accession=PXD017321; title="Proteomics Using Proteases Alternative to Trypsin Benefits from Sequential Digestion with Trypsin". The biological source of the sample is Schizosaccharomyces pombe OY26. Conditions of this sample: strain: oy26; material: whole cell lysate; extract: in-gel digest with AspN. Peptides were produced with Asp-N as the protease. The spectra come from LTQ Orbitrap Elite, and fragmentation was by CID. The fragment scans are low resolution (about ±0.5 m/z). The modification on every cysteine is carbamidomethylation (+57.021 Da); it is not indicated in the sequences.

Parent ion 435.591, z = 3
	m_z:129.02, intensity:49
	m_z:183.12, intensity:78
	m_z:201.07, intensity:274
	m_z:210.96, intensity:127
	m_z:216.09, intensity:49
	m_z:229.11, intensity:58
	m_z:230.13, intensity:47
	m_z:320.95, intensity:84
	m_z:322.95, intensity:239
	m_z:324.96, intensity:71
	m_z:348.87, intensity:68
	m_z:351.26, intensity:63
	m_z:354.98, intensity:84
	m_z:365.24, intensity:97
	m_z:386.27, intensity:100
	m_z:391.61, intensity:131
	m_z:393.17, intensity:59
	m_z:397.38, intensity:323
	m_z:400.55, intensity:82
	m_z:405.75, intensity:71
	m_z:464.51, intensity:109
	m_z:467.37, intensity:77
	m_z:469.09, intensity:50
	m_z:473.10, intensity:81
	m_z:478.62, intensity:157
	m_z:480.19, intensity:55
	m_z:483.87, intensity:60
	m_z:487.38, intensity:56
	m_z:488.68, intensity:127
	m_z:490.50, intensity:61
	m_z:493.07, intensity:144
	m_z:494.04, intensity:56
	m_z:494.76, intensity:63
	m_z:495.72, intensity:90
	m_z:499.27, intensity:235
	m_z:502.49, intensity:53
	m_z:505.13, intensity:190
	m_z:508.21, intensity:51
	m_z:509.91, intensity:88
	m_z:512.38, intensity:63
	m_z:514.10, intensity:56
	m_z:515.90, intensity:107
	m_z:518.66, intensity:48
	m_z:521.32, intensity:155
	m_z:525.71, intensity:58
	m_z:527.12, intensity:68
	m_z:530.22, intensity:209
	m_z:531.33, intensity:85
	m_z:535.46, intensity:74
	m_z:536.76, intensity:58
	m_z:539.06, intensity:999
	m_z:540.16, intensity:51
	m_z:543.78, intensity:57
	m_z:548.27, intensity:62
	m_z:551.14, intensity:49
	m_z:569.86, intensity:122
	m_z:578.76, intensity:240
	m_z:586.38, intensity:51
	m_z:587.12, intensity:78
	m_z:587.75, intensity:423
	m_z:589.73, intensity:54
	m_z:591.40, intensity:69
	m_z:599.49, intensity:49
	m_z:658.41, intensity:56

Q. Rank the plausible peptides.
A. DLTKKQLISKM 99%

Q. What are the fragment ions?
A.
m/z 201.07: a2
m/z 229.11: b2
m/z 365.24: y3
m/z 397.38: y10 3+
m/z 488.68: y8 2+
m/z 539.06: y9 2+
m/z 578.76: b10 2+
m/z 586.38: b5
m/z 591.40: y5

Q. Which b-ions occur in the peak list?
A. b2, b5 and b10.